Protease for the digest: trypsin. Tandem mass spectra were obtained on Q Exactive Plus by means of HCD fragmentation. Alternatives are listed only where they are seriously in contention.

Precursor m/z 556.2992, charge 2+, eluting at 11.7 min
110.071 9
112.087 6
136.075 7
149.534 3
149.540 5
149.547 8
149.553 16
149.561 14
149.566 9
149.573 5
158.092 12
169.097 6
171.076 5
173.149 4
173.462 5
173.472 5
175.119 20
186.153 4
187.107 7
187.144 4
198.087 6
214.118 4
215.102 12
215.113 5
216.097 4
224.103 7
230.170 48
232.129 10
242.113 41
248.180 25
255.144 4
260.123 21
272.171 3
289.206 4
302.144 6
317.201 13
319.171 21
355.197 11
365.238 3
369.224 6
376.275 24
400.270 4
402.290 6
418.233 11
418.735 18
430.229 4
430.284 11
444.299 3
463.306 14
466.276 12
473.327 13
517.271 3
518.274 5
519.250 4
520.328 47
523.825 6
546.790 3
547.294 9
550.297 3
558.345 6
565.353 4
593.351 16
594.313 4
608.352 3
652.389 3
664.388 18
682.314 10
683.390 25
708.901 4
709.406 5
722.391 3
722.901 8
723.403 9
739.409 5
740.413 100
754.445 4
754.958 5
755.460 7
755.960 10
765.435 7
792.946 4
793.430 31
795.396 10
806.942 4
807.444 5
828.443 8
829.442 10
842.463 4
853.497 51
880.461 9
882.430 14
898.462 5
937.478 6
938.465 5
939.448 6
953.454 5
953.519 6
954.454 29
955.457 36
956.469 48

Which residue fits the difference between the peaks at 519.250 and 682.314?
The two peaks differ by 163.064; this matches tyrosine (Y), residue mass 163.063.

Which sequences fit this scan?
[TMT6plex]-SIYAESGR - 99%

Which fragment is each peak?
y1 = 175.119, y3 = 319.171, y5 = 519.250, y6 = 682.314, y7 = 795.396, b1 = 317.201, b2 = 430.284, b3 = 593.351, b4 = 664.388, b5 = 793.430, b6 = 880.461, b7 = 937.478, y1-NH3 = 158.092, y2-NH3 = 215.113, y3-NH3 = 302.144, y4-NH3²⁺ = 216.097, a1 = 289.206, a2 = 402.290, a3 = 565.353, a5 = 765.435, precursor-H2O²⁺ = 547.294, imm. R-NH3 = 112.087, imm. Y = 136.075, intact tag = 230.170

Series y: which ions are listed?
y1, y3, y5, y6 and y7.